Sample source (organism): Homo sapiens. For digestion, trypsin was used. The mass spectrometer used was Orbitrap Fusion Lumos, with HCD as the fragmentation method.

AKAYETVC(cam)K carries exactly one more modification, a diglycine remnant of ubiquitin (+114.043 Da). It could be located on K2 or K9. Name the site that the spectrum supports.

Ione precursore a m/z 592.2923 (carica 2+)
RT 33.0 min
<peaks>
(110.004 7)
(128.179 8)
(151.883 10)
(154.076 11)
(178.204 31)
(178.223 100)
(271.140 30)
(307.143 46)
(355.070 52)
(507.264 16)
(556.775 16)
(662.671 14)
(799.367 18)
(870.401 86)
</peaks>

ion(s): y2 at 307.143, y6 at 799.367 and y7 at 870.401 | fits: K2 | does not fit: K9. The peptide is AK(gg)AYETVC(cam)K, with the modification on K2.

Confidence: 0.99
Peaks accounted for: y2 at 307.143, y4 at 507.264, y8++ at 556.775, y6 at 799.367, y7 at 870.401